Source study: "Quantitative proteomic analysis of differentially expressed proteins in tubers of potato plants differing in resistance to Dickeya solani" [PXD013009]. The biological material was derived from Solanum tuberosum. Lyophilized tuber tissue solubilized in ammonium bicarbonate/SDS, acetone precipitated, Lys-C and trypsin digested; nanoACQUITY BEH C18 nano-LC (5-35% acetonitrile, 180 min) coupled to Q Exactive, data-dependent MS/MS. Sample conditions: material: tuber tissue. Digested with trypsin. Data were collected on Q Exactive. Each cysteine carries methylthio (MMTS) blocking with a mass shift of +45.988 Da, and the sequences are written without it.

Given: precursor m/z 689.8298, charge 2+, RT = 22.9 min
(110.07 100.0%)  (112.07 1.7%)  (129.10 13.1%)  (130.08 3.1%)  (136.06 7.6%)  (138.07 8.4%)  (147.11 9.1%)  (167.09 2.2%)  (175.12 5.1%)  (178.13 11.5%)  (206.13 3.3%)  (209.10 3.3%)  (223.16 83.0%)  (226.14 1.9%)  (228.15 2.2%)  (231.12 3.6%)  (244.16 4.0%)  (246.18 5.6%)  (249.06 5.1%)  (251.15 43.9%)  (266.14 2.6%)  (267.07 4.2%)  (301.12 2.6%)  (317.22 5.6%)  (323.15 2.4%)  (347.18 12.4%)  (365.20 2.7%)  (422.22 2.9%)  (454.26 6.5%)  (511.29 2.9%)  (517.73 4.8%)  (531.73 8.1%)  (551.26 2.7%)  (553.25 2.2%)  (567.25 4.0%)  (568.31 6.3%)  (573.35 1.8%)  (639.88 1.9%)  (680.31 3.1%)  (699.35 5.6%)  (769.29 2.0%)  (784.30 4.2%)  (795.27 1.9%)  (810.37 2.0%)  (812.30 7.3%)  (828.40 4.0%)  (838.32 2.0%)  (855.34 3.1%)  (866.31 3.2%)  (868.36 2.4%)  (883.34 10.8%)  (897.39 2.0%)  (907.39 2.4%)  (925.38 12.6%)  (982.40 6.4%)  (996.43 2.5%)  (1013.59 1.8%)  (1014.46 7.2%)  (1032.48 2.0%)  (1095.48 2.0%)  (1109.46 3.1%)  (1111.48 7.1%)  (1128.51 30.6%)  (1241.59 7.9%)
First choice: HINGEEMGGHAVK
Match probability: 99%
Formula: C57H91N19O19S
Explained intensity: 74%
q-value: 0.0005
Source protein: Peptidase C1A papain C-terminal domain-containing protein (KY290_015923, A0ABQ7VTT6)
Location: 270-282
Measured neutral mass: 1377.645 Da
Order taken from the database: none
Peak identities:
(110.07 100.0%)(Imm-H)  (112.07 1.7%)(?)  (129.10 13.1%)(y1-H2O)  (130.08 3.1%)(?)  (136.06 7.6%)(?)  (138.07 8.4%)(?)  (147.11 9.1%)(y1)  (167.09 2.2%)(?)  (175.12 5.1%)(?)  (178.13 11.5%)(?)  (206.13 3.3%)(?)  (209.10 3.3%)(int(HA))  (223.16 83.0%)(a2)  (226.14 1.9%)(?)  (228.15 2.2%)(?)  (231.12 3.6%)(?)  (244.16 4.0%)(?)  (246.18 5.6%)(y2)  (249.06 5.1%)(?)  (251.15 43.9%)(b2)  (266.14 2.6%)(?)  (267.07 4.2%)(?)  (301.12 2.6%)(?)  (317.22 5.6%)(y3)  (323.15 2.4%)(int(GGHA))  (347.18 12.4%)(b3-H2O)  (365.20 2.7%)(b3)  (422.22 2.9%)(b4)  (454.26 6.5%)(?)  (511.29 2.9%)(y5)  (517.73 4.8%)(?)  (531.73 8.1%)(b10^2)  (551.26 2.7%)(b5)  (553.25 2.2%)(?)  (567.25 4.0%)(b11^2)  (568.31 6.3%)(y6)  (573.35 1.8%)(?)  (639.88 1.9%)(?)  (680.31 3.1%)(b6)  (699.35 5.6%)(y7)  (769.29 2.0%)(?)  (784.30 4.2%)(?)  (795.27 1.9%)(?)  (810.37 2.0%)(?)  (812.30 7.3%)(?)  (828.40 4.0%)(y8)  (838.32 2.0%)(?)  (855.34 3.1%)(?)  (866.31 3.2%)(?)  (868.36 2.4%)(b8)  (883.34 10.8%)(?)  (897.39 2.0%)(a9)  (907.39 2.4%)(b9-H2O)  (925.38 12.6%)(b9)  (982.40 6.4%)(?)  (996.43 2.5%)(?)  (1013.59 1.8%)(?)  (1014.46 7.2%)(y10)  (1032.48 2.0%)(?)  (1095.48 2.0%)(?)  (1109.46 3.1%)(?)  (1111.48 7.1%)(y11-NH3)  (1128.51 30.6%)(y11)  (1241.59 7.9%)(y12)